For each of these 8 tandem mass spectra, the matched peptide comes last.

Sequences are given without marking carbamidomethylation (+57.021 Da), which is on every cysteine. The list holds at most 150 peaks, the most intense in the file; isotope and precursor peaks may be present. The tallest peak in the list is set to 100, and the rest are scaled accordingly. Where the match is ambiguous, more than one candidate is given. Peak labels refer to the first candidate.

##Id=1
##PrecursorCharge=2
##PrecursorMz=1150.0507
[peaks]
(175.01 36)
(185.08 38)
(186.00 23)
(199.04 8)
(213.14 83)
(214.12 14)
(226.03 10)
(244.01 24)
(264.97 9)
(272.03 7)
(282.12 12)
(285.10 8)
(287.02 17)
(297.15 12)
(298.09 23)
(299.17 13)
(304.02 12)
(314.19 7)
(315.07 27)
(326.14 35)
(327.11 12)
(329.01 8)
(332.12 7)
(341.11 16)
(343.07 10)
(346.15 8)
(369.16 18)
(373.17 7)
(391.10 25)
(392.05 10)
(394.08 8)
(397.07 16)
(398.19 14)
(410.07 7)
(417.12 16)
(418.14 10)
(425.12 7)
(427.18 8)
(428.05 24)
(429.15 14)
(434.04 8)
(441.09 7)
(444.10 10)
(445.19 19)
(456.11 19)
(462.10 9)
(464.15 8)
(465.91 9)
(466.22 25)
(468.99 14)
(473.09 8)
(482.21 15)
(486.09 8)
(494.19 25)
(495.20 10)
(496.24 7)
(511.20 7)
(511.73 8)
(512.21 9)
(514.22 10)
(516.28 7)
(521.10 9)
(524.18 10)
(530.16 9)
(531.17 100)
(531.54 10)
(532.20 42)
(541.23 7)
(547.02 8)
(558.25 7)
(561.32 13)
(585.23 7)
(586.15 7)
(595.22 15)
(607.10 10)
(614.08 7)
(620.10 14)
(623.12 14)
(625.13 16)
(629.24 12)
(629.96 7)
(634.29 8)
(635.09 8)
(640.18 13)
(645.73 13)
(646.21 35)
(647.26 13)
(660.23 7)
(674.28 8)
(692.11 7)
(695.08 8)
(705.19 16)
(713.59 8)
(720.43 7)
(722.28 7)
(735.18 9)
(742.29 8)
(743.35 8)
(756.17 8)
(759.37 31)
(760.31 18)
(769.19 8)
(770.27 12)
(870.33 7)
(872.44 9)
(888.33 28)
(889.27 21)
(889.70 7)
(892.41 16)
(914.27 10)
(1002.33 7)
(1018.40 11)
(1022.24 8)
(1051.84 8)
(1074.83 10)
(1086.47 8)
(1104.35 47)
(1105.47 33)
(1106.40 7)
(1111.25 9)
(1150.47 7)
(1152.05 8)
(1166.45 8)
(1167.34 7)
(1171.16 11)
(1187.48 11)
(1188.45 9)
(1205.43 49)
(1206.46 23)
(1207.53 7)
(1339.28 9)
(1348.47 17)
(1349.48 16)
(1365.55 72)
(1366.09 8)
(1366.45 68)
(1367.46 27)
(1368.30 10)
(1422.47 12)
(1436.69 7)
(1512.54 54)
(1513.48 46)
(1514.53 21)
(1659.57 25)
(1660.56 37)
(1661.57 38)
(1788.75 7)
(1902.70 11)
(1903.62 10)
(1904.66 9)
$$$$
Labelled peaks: 175.01 (y1); 304.02 (y2); 417.12 (y3); 531.17 (y4); 646.21 (y5); 759.37 (y6); 888.33 (y7); 1104.35 (y9); 1205.43 (y10); 1365.55 (y11); 1512.54 (y12); 1659.57 (y13); 1788.75 (y14); 1902.70 (y15); 213.14 (b2); 326.14 (b3); 397.07 (b4); 511.20 (b5); 640.18 (b6); 287.02 (y2-17); 629.24 (y5-17); 742.29 (y6-17); 870.33 (y7-18); 1086.47 (y9-18); 1187.48 (y10-18); 1348.47 (y11-17); 494.19 (b5-17); 769.19 (b7-18); 770.27 (b7-17); 185.08 (a2); 298.09 (a3); 369.16 (a4); 495.20 (b5-17 M+1); 647.26 (y5 M+1); 760.31 (y6 M+1); 889.27 (y7 M+1); 1105.47 (y9 M+1); 1206.46 (y10 M+1); 1349.48 (y11-17 M+1); 1513.48 (y12 M+1); 1903.62 (y15 M+1)
Assignment: VLLANEFFCTSEEIDNLER
Match probability: 0.99
Close rivals: none in contention
Intensity explained: 45%
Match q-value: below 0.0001
Species: Trichodesmium erythraeum
Observed mass: 2298.087 Da

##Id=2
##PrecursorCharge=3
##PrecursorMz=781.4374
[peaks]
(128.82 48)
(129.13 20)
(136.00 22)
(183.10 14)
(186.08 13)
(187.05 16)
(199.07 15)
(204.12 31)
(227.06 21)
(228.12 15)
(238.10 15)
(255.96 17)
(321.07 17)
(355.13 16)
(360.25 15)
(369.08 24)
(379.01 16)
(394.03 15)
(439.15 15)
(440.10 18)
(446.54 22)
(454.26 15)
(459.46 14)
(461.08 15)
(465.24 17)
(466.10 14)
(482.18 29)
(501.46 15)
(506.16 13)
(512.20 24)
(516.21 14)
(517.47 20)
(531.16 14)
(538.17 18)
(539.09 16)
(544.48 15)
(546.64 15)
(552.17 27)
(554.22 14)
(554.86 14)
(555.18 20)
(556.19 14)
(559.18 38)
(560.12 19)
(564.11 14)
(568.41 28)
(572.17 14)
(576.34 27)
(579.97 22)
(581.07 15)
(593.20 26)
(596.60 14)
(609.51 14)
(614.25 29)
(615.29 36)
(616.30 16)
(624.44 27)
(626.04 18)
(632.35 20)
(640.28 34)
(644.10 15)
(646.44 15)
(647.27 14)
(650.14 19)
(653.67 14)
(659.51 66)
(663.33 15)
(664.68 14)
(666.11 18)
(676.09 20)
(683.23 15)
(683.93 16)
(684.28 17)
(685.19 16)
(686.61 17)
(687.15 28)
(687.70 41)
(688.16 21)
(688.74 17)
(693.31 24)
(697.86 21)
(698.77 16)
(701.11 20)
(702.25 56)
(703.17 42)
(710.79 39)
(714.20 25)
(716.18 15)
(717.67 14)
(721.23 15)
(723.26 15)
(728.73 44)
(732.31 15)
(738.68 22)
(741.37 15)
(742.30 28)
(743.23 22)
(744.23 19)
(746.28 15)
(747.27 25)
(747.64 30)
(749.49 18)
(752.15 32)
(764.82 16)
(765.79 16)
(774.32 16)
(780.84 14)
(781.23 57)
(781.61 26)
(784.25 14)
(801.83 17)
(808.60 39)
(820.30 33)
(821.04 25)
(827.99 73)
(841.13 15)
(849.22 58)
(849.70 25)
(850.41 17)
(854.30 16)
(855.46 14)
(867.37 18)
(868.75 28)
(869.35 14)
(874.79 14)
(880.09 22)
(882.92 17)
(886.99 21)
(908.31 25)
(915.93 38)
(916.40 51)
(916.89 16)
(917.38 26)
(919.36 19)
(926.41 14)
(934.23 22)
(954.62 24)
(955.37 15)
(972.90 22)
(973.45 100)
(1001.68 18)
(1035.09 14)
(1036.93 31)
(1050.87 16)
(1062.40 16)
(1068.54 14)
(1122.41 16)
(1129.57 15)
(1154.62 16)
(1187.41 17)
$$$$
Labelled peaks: 204.12 (y2); 360.25 (y4); 461.08 (y5); 615.29 (y7); 702.25 (y8); 849.22 (y9); 683.93 (y14^2); 732.31 (y15^2); 867.37 (y17^2); 916.40 (y18^2); 973.45 (y19^2); 1036.93 (y20^2); 512.20 (b5); 723.26 (b7); 624.44 (b12^2); 697.86 (b13^2); 747.64 (b14^2); 821.04 (b15^2); 616.30 (y7 M+1)
Assignment: VGLKNPNRPIASFVFSGPTGVGK
Match probability: 0.99
Close rivals: none in contention
Intensity explained: 18%
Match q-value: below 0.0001
Species: Trichodesmium erythraeum
Observed mass: 2341.290 Da

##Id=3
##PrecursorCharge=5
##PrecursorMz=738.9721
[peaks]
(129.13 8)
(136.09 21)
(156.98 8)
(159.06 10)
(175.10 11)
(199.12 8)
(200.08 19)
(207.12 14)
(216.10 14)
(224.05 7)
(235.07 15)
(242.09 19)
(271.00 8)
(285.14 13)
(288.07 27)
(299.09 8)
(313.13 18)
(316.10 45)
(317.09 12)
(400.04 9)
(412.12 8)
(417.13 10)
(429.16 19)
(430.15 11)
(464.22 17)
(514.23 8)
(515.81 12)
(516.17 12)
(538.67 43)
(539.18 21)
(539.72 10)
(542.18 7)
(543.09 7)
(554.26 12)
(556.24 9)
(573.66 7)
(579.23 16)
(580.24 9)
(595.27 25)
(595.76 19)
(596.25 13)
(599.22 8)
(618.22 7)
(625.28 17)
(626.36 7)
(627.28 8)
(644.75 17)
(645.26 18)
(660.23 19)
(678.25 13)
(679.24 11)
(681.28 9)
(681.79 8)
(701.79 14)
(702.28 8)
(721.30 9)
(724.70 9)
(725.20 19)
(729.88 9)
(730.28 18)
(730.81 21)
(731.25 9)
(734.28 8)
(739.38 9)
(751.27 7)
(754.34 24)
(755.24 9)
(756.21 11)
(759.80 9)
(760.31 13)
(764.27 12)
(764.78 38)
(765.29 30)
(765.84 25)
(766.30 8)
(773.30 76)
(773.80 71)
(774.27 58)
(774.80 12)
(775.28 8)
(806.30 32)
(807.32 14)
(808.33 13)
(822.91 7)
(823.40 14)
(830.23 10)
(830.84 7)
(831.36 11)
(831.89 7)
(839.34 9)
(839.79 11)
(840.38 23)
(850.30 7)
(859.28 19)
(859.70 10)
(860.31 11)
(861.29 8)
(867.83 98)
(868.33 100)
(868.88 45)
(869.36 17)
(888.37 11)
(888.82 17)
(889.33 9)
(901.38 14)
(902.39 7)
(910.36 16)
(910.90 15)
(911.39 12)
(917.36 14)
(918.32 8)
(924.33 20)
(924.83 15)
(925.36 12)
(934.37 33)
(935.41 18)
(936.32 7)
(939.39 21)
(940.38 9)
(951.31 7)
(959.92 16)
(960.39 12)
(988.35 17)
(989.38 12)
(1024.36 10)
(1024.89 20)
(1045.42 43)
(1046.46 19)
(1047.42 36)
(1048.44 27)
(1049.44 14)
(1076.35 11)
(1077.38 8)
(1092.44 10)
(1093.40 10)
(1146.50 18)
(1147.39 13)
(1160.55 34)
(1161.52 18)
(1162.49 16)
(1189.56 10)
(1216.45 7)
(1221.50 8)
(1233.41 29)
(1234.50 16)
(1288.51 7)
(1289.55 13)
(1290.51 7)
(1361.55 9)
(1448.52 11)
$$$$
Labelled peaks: 175.10 (y1); 288.07 (y2); 417.13 (y3); 554.26 (y4); 625.28 (y5); 754.34 (y6); 901.38 (y7); 988.35 (y8); 1045.42 (y9); 1146.50 (y10); 573.66 (y10^2); 1233.41 (y11); 1361.55 (y13); 1448.52 (y14); 773.30 (y15^2); 822.91 (y16^2); 412.12 (b4); 840.38 (b8); 939.39 (b9); 538.67 (b10^2); 1189.56 (b11); 595.27 (b11^2); 1288.51 (b12); 644.75 (b12^2); 701.79 (b13^2); 730.28 (b14^2); 839.34 (b16^2); 868.33 (b17^2); 924.33 (b18^2); 959.92 (b19^2); 156.98 (y1-18); 271.00 (y2-17); 1216.45 (y11-17); 626.36 (y5 M+1); 755.24 (y6 M+1); 902.39 (y7 M+1); 940.38 (b9 M+1); 989.38 (y8 M+1); 1046.46 (y9 M+1); 1147.39 (y10 M+1); 1234.50 (y11 M+1)
Assignment: GRPTVEAEVHLVNGSMGLAQVPSGASTGSFEAHELR
Match probability: 0.99
Close rivals: none in contention
Intensity explained: 31%
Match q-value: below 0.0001
Species: Trichodesmium erythraeum
Observed mass: 3689.824 Da

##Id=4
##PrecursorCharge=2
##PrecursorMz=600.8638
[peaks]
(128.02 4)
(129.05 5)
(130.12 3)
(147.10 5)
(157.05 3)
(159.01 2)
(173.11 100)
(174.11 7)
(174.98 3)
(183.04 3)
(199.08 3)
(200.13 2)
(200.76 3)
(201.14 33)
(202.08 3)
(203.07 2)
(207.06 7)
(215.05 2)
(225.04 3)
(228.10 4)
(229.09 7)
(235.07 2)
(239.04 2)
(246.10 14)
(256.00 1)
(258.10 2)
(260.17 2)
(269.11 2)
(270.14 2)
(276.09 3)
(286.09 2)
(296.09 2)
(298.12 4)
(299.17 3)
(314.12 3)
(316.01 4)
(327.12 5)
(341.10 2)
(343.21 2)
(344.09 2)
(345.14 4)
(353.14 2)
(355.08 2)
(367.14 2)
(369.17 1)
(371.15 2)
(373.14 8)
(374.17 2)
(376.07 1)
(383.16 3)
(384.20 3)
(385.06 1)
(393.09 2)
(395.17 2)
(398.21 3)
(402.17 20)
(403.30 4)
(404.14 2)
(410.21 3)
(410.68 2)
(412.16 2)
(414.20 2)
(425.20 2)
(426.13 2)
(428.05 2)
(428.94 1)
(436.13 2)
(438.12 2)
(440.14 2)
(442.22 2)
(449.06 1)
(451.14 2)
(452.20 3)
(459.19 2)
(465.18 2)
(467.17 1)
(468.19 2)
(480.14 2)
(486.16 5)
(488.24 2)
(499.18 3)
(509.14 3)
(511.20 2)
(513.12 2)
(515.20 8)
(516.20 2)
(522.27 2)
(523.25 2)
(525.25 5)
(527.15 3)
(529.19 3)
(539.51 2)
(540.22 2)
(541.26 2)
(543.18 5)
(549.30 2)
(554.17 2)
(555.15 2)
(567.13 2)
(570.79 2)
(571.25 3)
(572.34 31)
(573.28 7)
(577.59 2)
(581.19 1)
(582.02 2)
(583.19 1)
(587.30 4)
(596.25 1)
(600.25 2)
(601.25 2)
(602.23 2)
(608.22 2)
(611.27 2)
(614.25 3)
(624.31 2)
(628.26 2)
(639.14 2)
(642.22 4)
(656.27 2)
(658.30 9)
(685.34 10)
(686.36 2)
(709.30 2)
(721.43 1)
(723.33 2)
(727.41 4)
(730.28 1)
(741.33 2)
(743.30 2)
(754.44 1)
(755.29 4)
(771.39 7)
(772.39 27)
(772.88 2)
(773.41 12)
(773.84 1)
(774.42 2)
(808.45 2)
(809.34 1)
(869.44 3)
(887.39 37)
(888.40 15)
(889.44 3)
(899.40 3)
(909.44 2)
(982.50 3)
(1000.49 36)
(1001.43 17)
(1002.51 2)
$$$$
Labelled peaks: 147.10 (y1); 246.10 (y2); 345.14 (y3); 402.17 (y4); 515.20 (y5); 572.34 (y6); 685.34 (y7); 772.39 (y8); 887.39 (y9); 1000.49 (y10); 201.14 (b2); 314.12 (b3); 129.05 (y1-18); 228.10 (y2-18); 229.09 (y2-17); 327.12 (y3-18); 384.20 (y4-18); 869.44 (y9-18); 982.50 (y10-18); 183.04 (b2-18); 173.11 (a2); 488.24 (a5); 658.30 (a7); 403.30 (y4 M+1); 573.28 (y6 M+1); 888.40 (y9 M+1); 1001.43 (y10 M+1)
Assignment: SILDSLGIGVVK
Match probability: 0.99
Close rivals: none in contention
Intensity explained: 58%
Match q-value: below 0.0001
Species: Trichodesmium erythraeum
Observed mass: 1199.713 Da

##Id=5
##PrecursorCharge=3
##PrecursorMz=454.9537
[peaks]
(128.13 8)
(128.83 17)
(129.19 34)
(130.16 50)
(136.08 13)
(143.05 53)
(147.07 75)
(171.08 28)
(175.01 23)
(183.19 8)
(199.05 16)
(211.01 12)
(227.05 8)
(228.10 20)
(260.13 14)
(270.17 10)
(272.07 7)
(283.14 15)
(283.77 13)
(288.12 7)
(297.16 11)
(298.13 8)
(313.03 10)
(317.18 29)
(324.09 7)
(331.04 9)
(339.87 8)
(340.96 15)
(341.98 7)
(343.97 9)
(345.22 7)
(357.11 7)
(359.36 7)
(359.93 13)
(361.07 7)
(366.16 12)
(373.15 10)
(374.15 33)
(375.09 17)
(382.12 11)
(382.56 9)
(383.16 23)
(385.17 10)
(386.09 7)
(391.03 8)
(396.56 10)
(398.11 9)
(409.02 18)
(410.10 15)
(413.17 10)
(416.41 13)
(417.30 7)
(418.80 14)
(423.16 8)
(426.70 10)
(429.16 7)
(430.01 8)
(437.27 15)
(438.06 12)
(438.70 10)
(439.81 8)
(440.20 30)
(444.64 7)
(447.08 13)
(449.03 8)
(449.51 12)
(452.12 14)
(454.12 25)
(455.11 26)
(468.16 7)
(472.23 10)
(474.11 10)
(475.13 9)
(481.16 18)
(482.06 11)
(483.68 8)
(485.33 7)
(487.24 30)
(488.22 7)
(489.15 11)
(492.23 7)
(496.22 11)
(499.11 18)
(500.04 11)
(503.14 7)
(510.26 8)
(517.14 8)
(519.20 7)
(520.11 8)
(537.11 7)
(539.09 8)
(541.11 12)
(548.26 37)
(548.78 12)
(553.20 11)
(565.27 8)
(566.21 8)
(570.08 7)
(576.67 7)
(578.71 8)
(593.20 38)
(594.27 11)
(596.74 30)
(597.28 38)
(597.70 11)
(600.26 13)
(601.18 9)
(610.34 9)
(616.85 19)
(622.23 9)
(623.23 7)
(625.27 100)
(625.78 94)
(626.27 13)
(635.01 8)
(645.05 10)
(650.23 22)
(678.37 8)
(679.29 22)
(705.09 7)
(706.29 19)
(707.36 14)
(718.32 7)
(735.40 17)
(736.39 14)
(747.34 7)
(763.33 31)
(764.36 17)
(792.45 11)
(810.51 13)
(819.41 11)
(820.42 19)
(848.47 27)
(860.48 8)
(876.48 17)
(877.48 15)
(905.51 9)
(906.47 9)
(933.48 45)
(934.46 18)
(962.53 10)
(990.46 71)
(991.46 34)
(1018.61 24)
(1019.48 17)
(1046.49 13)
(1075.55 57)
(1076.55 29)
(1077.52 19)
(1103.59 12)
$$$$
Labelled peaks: 147.07 (y1); 260.13 (y2); 317.18 (y3); 374.15 (y4); 487.24 (y5); 810.51 (y8); 483.68 (y9^2); 548.26 (y10^2); 597.28 (y11^2); 625.27 (y12^2); 171.08 (b2); 553.20 (b5); 650.23 (b6); 763.33 (b7); 876.48 (b8); 438.70 (b8^2); 1046.49 (b10); 1103.59 (b11); 143.05 (a2); 488.22 (y5 M+1); 764.36 (b7 M+1)
Assignment: LGPERPLILGGIK
Match probability: 0.99
Close rivals: none in contention
Intensity explained: 24%
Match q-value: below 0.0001
Species: Trichodesmium erythraeum
Observed mass: 1361.839 Da

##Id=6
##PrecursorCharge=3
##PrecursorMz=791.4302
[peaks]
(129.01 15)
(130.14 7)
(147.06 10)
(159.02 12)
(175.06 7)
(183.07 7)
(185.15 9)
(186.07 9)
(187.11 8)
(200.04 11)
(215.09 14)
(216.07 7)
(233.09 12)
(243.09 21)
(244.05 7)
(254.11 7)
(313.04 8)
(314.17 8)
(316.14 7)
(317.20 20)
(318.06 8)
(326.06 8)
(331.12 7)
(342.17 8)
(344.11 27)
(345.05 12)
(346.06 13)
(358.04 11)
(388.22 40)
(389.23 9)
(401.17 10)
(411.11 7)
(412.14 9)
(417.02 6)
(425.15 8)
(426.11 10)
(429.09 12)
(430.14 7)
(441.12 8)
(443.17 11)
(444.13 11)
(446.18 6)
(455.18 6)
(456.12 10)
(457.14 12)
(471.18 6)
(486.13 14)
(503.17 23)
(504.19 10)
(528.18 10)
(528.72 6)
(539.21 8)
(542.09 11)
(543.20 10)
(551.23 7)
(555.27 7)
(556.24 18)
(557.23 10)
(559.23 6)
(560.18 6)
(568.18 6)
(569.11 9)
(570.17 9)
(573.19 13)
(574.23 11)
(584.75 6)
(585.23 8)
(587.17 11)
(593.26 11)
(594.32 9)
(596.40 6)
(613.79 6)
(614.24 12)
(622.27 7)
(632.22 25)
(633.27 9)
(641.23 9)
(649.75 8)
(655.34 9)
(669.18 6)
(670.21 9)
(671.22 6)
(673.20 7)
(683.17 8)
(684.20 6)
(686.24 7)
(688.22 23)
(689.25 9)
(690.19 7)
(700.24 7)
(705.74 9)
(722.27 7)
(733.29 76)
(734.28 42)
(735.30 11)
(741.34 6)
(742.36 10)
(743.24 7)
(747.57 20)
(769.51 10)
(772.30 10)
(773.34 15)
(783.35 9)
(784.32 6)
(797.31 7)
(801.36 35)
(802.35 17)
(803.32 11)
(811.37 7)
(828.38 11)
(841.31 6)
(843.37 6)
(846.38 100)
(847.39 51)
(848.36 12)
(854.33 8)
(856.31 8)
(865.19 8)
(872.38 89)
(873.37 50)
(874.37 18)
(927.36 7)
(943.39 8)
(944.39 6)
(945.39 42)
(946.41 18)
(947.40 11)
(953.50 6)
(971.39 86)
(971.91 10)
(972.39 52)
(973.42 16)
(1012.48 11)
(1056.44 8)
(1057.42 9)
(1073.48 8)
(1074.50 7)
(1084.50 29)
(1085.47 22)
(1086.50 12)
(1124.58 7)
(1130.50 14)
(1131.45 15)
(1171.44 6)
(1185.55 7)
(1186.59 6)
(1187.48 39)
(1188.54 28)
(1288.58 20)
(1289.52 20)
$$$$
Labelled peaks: 147.06 (y1); 317.20 (y3); 159.02 (y3^2); 388.22 (y4); 503.17 (y5); 632.22 (y6); 733.29 (y7); 846.38 (y8); 945.39 (y9); 1073.48 (y10); 1130.50 (y11); 1187.48 (y12); 1288.58 (y13); 200.04 (b2); 331.12 (b3); 573.19 (b5); 688.22 (b6); 801.36 (b7); 401.17 (b7^2); 872.38 (b8); 971.39 (b9); 1084.50 (b10); 1185.55 (b11); 593.26 (b11^2); 1057.42 (b21^2); 129.01 (y1-18); 243.09 (y2-17); 614.24 (y6-18); 828.38 (y8-18); 313.04 (b3-18); 555.27 (b5-18); 556.24 (b5-17); 670.21 (b6-18); 783.35 (b7-18); 854.33 (b8-18); 953.50 (b9-18); 773.34 (a7); 486.13 (y5-17 or b9^2); 389.23 (y4 M+1); 504.19 (y5 M+1); 633.27 (y6 M+1); 689.25 (b6 M+1); 734.28 (y7 M+1); 802.35 (b7 M+1); 847.39 (y8 M+1); 873.37 (b8 M+1); 946.41 (y9 M+1); 1085.47 (b10 M+1); 1186.59 (b11 M+1); 1188.54 (y12 M+1); 1289.52 (y13 M+1)
Assignment: KAMLEDIAVLTGGQVITEDAGLK
Match probability: 0.99
Close rivals: none in contention
Intensity explained: 57%
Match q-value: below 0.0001
Species: Trichodesmium erythraeum
Observed mass: 2371.269 Da

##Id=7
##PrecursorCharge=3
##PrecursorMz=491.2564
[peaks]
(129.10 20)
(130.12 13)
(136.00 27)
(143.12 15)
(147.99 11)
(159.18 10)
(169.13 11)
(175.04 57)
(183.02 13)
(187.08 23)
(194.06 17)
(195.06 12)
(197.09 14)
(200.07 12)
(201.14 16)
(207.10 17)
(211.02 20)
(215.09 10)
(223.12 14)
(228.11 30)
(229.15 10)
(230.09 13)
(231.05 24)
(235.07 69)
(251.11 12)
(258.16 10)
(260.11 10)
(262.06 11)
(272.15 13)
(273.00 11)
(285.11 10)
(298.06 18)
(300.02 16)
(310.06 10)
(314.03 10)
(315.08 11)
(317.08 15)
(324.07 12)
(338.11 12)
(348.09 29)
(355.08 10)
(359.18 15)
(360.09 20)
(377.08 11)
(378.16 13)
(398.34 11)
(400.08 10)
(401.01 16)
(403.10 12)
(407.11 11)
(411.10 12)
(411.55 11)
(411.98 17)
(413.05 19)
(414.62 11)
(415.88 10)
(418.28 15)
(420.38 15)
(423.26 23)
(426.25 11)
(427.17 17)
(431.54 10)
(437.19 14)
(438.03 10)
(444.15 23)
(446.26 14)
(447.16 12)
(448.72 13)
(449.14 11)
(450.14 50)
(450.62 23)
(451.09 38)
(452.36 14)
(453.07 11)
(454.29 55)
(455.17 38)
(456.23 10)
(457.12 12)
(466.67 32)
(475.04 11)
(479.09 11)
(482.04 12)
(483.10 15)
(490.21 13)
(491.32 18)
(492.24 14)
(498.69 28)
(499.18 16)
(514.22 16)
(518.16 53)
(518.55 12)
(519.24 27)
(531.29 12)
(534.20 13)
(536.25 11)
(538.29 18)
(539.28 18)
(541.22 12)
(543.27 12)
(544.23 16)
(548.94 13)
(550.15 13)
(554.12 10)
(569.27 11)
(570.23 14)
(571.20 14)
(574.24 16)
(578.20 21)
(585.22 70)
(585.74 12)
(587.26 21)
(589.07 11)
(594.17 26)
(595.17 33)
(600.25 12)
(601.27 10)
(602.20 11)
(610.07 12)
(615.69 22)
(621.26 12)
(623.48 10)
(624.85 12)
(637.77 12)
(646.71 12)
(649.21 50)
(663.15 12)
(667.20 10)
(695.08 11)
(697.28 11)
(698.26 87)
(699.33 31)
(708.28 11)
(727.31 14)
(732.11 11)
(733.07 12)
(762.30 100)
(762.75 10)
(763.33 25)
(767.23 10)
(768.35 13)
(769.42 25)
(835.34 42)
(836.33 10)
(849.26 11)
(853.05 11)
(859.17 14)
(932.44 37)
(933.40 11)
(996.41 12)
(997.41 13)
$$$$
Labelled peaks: 175.04 (y1); 518.16 (y4); 649.21 (y5); 762.30 (y6); 450.14 (y7^2); 996.41 (y8); 498.69 (y8^2); 228.11 (b2); 200.07 (a2)
Assignment: VQFTPHLMPM[Oxidation]VR
Match probability: 0.90
Close rivals: VQFTPHLM[Oxidation]PMVR (prob. 0.05)
The site of the modification is ambiguous.
Intensity explained: 14%
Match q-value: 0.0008
Species: Trichodesmium erythraeum
Observed mass: 1470.747 Da

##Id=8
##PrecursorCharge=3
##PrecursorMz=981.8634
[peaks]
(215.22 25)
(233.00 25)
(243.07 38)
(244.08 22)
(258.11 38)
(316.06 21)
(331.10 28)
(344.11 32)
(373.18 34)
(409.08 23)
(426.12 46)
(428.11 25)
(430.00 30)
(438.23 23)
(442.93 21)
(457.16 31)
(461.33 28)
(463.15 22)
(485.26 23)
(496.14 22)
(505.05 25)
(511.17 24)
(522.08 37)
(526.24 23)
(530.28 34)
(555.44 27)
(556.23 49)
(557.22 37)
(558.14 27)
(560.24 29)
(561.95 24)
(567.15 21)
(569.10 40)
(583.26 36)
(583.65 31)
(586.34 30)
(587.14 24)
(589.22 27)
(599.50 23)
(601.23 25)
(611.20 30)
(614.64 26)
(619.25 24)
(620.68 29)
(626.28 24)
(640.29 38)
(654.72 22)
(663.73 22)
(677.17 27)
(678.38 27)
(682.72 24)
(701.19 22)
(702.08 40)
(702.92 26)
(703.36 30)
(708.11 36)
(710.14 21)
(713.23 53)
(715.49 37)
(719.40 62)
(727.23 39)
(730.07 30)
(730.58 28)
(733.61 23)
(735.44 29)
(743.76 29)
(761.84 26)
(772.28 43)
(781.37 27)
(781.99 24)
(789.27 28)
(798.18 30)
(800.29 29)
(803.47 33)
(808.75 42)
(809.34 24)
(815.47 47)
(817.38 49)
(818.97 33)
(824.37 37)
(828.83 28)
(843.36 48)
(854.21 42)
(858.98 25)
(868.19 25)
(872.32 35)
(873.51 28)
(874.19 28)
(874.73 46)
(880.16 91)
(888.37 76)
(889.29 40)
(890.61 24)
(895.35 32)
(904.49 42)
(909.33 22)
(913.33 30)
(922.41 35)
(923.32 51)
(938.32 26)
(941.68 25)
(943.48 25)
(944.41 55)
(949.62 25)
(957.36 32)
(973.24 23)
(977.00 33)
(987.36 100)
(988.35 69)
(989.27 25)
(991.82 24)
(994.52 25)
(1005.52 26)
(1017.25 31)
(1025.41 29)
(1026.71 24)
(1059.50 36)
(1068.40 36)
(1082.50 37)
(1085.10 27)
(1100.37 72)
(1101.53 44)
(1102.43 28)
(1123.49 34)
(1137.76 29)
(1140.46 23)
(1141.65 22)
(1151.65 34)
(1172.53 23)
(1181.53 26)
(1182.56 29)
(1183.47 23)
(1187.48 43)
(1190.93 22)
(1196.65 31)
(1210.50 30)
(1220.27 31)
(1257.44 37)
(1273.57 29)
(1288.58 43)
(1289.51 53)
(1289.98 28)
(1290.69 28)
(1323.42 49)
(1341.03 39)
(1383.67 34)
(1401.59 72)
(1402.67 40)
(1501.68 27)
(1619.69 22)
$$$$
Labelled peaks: 702.08 (y6); 815.47 (y7); 872.32 (y8); 943.48 (y9); 1187.48 (y11); 1288.58 (y12); 1401.59 (y13); 843.36 (y16^2); 922.41 (y18^2); 589.22 (b5); 817.38 (b7); 409.08 (b7^2); 888.37 (b8); 987.36 (b9); 1100.37 (b10); 601.23 (b11^2); 772.28 (b15^2); 800.29 (b7-17); 889.29 (b8 M+1); 988.35 (b9 M+1); 1101.53 (b10 M+1); 1402.67 (y13 M+1)
Assignment: KAM[Oxidation]LEDIAVLTGGQVITEDAGLKLENAK
Match probability: 0.99
Close rivals: none in contention
Intensity explained: 21%
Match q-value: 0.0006
Species: Trichodesmium erythraeum
Observed mass: 2942.568 Da

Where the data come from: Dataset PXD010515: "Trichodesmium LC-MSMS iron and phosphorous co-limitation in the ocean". Source species: Trichodesmium erythraeum IMS101. Sample conditions: strain: IMS101. The proteins had been digested by trypsin. Analysis was carried out on Orbitrap Fusion. Expect fragment mass errors of up to 0.5 m/z.